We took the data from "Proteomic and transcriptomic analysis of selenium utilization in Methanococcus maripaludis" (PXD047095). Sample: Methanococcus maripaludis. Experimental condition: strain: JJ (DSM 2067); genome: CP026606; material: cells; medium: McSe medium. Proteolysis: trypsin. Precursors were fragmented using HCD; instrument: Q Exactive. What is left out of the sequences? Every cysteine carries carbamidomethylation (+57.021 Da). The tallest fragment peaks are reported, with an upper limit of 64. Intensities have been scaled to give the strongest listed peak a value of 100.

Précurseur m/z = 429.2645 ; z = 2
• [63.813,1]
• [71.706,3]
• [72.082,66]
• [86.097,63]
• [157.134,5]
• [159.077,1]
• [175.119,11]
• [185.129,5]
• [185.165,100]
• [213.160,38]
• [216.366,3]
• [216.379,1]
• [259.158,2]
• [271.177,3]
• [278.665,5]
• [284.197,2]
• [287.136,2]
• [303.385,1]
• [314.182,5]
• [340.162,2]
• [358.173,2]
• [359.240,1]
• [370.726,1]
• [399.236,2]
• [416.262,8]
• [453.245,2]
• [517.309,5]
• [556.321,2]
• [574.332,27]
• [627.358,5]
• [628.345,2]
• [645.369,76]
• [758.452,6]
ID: VLAGTGALR 99%
PTMs: none | Molecular formula: C37H68N12O11 | Calculated mass: 856.5131 Da | Precursor mass error: +1.6 ppm | Intensity explained: 97% | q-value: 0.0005 | Protein: F420-dependent methylenetetrahydromethanopterin dehydrogenase (mtd, Q6M099) | Location: 143-151 | Taxon: Methanococcus maripaludis | Stretches of unproven order: A7-L8
Peak assignments:
• [63.813,1] = ?
• [71.706,3] = ?
• [72.082,66] = Imm-V
• [86.097,63] = Imm-L/I
• [157.134,5] = internal-LA-28
• [159.077,1] = internal-GT
• [175.119,11] = y1
• [185.129,5] = internal-LA
• [185.165,100] = a2
• [213.160,38] = b2
• [216.366,3] = ?
• [216.379,1] = ?
• [259.158,2] = y5(2+)
• [271.177,3] = y2-17
• [278.665,5] = y6-18(2+)
• [284.197,2] = b3
• [287.136,2] = internal-AGTG
• [303.385,1] = ?
• [314.182,5] = y7-18(2+)
• [340.162,2] = ?
• [358.173,2] = ?
• [359.240,1] = y3
• [370.726,1] = y8-18(2+)
• [399.236,2] = y4-17
• [416.262,8] = y4
• [453.245,2] = ?
• [517.309,5] = y5
• [556.321,2] = y6-18
• [574.332,27] = y6
• [627.358,5] = y7-18
• [628.345,2] = y7-17
• [645.369,76] = y7
• [758.452,6] = y8